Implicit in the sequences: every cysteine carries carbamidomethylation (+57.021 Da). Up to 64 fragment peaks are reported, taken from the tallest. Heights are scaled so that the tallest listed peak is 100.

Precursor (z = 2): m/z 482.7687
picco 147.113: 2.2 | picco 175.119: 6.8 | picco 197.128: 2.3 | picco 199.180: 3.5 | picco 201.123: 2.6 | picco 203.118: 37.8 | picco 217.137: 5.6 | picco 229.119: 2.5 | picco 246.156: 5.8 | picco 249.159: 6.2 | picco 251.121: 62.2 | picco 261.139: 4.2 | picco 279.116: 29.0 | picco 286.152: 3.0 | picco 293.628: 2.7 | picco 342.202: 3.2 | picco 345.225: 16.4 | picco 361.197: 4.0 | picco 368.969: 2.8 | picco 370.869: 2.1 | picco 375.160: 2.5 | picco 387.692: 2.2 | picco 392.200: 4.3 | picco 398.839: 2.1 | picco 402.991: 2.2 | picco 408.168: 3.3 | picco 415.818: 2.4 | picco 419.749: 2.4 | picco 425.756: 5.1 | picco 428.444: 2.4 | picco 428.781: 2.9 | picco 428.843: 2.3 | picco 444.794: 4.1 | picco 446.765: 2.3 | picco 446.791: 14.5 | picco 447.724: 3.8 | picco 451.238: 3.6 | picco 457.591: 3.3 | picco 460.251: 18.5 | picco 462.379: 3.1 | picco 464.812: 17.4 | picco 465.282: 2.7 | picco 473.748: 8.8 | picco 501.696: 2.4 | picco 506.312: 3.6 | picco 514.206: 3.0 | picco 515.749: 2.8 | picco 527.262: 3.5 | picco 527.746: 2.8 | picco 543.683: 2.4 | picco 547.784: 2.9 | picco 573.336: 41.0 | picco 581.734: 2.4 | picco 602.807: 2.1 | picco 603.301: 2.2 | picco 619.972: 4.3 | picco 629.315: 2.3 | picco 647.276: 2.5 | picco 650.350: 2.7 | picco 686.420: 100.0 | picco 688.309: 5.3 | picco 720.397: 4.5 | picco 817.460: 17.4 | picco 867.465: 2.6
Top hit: FMLLDVAR (confidence 99%)
PTMs: none
Intensity explained: 58%
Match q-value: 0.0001
Protein match: Myosin-D (Q9XYF6)
Protein positions: 249-256
Measured neutral mass: 963.523 Da
Residues whose order the peaks leave open: none
Ion assignments: y6 at 686.42, a2 at 251.12, y5 at 573.34, b2 at 279.12, y4 at 460.25, y7 at 817.46, y3 at 345.23, y1 at 175.12, y2 at 246.16, b3 at 392.20, int(LLD) at 342.20, int(LD-CO) at 201.12, int(LD) at 229.12

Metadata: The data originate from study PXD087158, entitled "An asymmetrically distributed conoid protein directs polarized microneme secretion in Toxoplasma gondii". Organism(s): Toxoplasma gondii ME49. Sample conditions: extract: streptavidin enrichment of biotinylated proteins, in-gel tryptic digest. Peptides were produced with trypsin as the protease.